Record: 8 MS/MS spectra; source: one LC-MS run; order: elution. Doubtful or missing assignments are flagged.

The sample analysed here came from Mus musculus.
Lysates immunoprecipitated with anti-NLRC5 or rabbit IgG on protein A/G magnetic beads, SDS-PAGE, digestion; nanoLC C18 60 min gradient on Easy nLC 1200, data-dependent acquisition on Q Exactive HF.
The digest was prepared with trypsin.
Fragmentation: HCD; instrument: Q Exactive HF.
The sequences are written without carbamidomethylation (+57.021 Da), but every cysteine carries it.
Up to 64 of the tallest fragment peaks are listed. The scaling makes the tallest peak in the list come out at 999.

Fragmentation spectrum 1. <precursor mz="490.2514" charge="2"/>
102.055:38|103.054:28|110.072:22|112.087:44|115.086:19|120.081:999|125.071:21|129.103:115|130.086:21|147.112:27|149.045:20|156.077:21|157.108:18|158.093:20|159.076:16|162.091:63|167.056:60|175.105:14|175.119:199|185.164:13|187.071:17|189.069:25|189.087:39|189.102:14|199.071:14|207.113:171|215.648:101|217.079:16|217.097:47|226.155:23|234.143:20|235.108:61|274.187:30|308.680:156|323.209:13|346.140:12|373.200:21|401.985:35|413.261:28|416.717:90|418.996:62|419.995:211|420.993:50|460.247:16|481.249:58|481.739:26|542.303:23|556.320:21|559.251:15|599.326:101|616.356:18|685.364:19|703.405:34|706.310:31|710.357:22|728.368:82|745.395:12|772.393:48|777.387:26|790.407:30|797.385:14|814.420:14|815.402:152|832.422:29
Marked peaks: 175.119 is y1, 274.187 is y2, 616.356 is y5, 308.680 is y5(2+), 745.395 is y6, 373.200 is y6(2+), 832.422 is y7, 416.717 is y7(2+), 235.108 is b2, 706.310 is b6, 157.108 is y1-H2O, 158.093 is y1-NH3, 413.261 is y3-NH3, 542.303 is y4-NH3, 599.326 is y5-NH3, 728.368 is y6-NH3, 814.420 is y7-H2O, 815.402 is y7-NH3, 217.097 is b2-H2O, 346.140 is b3-H2O, 207.113 is a2, 481.249 is precursor-H2O(2+), 481.739 is precursor-NH3(2+), 159.076 is int(EG-CO), 187.071 is int(EG), 102.055 is immonium E, 112.087 is immonium R-NH3, 120.081 is immonium F
Best hit: FSEGERVR (confidence 99%)
Mods: none
Error: -0.0 ppm
Measured neutral mass: 978.488 Da
Residues whose order the peaks leave open: G4-R6

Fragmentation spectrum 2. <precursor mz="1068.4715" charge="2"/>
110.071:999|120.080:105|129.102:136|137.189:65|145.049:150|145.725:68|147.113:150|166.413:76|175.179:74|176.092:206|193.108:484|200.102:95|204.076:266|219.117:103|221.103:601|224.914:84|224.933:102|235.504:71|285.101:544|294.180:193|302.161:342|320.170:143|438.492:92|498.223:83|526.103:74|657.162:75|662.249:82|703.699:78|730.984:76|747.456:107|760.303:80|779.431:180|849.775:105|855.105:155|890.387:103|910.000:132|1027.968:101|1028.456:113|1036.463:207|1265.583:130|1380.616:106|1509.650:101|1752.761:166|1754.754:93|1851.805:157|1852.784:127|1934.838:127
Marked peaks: 147.113 is y1, 294.180 is y2, 779.431 is y6, 1380.616 is y11, 1752.761 is y14, 1851.805 is y15, 285.101 is b2, 129.102 is y1-H2O, 221.103 is b2-CH4SO, 320.170 is b3-CH4SO, 1036.463 is precursor-CH4SO(2+), 110.071 is immonium H, 120.080 is immonium F
Best hit: HM[+15.9949]VNEEDENQDRETVFK (confidence 90%)
Mods: oxidation on M2
Error: +2.8 ppm
Measured neutral mass: 2134.928 Da
Residues whose order the peaks leave open: H1-M2, N4-E6, D7-D11, R12-V15

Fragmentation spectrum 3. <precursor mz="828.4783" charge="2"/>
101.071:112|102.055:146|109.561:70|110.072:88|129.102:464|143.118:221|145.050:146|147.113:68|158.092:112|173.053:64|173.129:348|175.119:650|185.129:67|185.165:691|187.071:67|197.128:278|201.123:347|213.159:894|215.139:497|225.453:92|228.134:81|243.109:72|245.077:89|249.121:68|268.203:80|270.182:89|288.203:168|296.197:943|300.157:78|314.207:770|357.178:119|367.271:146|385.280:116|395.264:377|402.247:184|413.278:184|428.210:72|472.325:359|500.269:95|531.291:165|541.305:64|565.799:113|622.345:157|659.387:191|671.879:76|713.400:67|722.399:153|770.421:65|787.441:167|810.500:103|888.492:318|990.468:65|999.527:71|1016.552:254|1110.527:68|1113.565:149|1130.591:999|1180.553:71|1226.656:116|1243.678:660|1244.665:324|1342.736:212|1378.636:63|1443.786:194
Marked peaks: 175.119 is y1, 288.203 is y2, 402.247 is y3, 531.291 is y4, 659.387 is y5, 787.441 is y6, 888.492 is y7, 1016.552 is y8, 1130.591 is y9, 565.799 is y9(2+), 1243.678 is y10, 622.345 is y10(2+), 1342.736 is y11, 671.879 is y11(2+), 1443.786 is y12, 722.399 is y12(2+), 213.159 is b2, 314.207 is b3, 413.278 is b4, 158.092 is y1-NH3, 770.421 is y6-NH3, 999.527 is y8-NH3, 500.269 is y8-NH3(2+), 1113.565 is y9-NH3, 1226.656 is y10-NH3, 713.400 is y12-H2O(2+), 296.197 is b3-H2O, 395.264 is b4-H2O, 185.165 is a2, 385.280 is a4, 173.129 is int(TV-CO), 197.128 is int(LT-H2O), 201.123 is int(TV), 215.139 is int(LT), 228.134 is int(IN), 243.109 is int(NQ), 357.178 is int(ENL), 101.071 is immonium Q, 102.055 is immonium E
Best hit: VLTVINQTQKENLR (confidence 99%)
Mods: none
Error: +3.3 ppm
Measured neutral mass: 1654.942 Da
Residues whose order the peaks leave open: V1-L2

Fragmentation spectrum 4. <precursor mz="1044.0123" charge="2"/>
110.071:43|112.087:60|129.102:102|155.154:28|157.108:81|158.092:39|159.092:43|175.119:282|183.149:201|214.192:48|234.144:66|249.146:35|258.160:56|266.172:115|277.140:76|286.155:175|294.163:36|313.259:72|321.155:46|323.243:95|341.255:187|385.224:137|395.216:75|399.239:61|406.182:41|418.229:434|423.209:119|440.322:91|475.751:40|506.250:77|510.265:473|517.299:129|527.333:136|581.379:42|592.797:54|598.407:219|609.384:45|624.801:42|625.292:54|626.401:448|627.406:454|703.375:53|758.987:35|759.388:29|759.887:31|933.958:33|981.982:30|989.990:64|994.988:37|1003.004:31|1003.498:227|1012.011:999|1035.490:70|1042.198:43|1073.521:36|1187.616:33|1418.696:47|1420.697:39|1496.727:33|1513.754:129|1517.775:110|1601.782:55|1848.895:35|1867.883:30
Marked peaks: 175.119 is y1, 510.265 is y4, 625.292 is y5, 1073.521 is y9, 1420.697 is y12, 1517.775 is y13, 759.388 is y13(2+), 294.163 is b2, 423.209 is b3, 624.801 is b10(2+), 157.108 is y1-H2O, 158.092 is y1-NH3, 321.155 is y2-NH3, 277.140 is b2-NH3, 406.182 is b3-NH3, 1513.754 is b13-CH4SO, 1848.895 is b16-CH4SO, 266.172 is a2, 395.216 is a3, 1012.011 is precursor-CH4SO(2+), 1035.490 is precursor-NH3(2+), 110.071 is immonium H, 112.087 is immonium R-NH3, 759.887 is y13(2+) 13C
Best hit: RHEM[+15.9949]PPHIYAITDTAYR (confidence 99%)
Mods: oxidation on M4
Error: +2.2 ppm
Measured neutral mass: 2086.010 Da
Residues whose order the peaks leave open: R1-H2, P6-I8, Y9-A10, I11-T12, T14-Y16

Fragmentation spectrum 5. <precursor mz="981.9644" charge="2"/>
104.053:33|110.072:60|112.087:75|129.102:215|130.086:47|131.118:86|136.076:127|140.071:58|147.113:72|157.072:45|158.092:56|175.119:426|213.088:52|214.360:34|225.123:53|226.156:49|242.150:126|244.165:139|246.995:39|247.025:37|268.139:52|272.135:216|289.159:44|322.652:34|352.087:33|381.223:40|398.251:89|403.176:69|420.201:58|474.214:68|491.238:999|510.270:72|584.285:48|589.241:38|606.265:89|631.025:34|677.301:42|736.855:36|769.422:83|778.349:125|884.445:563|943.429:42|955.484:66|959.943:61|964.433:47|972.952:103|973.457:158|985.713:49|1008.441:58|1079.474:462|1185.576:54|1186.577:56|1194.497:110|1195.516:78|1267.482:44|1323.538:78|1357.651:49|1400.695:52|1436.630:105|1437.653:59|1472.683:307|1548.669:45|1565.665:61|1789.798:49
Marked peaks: 175.119 is y1, 289.159 is y2, 420.201 is y3, 491.238 is y4, 606.265 is y5, 677.301 is y6, 778.349 is y7, 1008.441 is y9, 1079.474 is y10, 1194.497 is y11, 1323.538 is y12, 1436.630 is y13, 1565.665 is y14, 242.150 is b2, 398.251 is b3, 769.422 is b6, 884.445 is b7, 955.484 is b8, 1185.576 is b10, 1357.651 is b12, 1472.683 is b13, 158.092 is y1-NH3, 272.135 is y2-NH3, 403.176 is y3-NH3, 474.214 is y4-NH3, 589.241 is y5-NH3, 225.123 is b2-NH3, 381.223 is b3-NH3, 510.270 is b4-NH3, 584.285 is b10-H2O(2+), 972.952 is precursor-H2O(2+), 973.457 is precursor-NH3(2+), 104.053 is immonium M, 112.087 is immonium R-NH3, 1186.577 is b10 13C
Best hit: LQRELEDATETADAMNR (confidence 99%)
Mods: none
Error: +1.5 ppm
Measured neutral mass: 1961.914 Da
Residues whose order the peaks leave open: L1-Q2, T9-E10

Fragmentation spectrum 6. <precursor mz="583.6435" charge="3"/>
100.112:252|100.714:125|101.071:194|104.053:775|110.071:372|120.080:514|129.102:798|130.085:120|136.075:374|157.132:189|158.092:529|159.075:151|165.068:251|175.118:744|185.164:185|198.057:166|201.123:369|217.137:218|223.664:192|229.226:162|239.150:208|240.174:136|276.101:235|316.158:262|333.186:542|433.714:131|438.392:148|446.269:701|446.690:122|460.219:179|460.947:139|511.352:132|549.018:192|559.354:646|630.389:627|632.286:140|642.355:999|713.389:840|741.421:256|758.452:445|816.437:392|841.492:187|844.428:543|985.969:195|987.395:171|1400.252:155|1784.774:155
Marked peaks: 175.118 is y1, 333.186 is y3, 446.269 is y4, 559.354 is y5, 630.389 is y6, 758.452 is y7, 642.355 is b6, 713.389 is b7, 844.428 is b8, 158.092 is y1-NH3, 316.158 is y3-NH3, 741.421 is y7-NH3, 239.150 is b2-NH3, 816.437 is a8, 159.075 is int(SA), 201.123 is int(IS), 276.101 is int(M[+15.9949]Q), 460.219 is int(M[+15.9949]QAL), 101.071 is immonium Q, 104.053 is immonium M
Best hit: VRISADAMM[+15.9949]QALLGTR (confidence 98%)
Mods: oxidation on M9
Error: +0.8 ppm
Measured neutral mass: 1747.909 Da
Residues whose order the peaks leave open: V1-D6, G14-T15

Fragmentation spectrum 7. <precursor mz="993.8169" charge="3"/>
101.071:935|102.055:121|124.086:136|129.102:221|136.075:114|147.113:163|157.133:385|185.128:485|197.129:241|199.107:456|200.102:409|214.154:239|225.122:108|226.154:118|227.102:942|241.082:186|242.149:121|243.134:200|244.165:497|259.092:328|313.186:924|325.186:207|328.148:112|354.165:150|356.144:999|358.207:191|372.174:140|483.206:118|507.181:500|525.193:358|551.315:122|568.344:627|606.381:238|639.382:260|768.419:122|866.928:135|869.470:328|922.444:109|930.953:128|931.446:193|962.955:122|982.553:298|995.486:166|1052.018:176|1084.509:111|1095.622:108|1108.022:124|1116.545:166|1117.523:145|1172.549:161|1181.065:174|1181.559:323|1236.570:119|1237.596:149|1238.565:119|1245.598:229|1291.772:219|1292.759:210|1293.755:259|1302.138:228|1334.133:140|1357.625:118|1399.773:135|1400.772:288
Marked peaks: 147.113 is y1, 606.381 is y4, 962.955 is y15(2+), 1334.133 is y21(2+), 185.128 is b2, 313.186 is b3, 129.102 is y1-H2O, 157.133 is a2, 101.071 is immonium Q, 102.055 is immonium E
Best hit: IAQLEEELEEEQSNM[+15.9949]ELLNDRFRK (confidence 60%) / something unlisted (confidence 40%)
Measured neutral mass: 2978.429 Da

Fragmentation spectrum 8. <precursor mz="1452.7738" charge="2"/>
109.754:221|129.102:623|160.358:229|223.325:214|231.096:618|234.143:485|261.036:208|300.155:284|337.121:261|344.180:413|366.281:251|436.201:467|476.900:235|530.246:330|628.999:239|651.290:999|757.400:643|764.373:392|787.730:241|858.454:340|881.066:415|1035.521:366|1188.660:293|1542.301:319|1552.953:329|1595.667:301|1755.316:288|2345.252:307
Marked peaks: 234.143 is y2, 436.201 is y4, 651.290 is y6, 764.373 is y7, 1035.521 is y10, 231.096 is b2, 344.180 is b3, 530.246 is b5, 757.400 is b7, 858.454 is b8, 129.102 is y1-H2O, 300.155 is int(LAD)
Best hit: TELADKVTKLQVELDSVTGLLSQSDSK (confidence 90%)
Mods: none
Error: -0.3 ppm
Measured neutral mass: 2903.533 Da
Residues whose order the peaks leave open: T1-E2, A4-D5, K6-V7, K9-V17, T18-L20, S22-Q23, S24-D25, S26-K27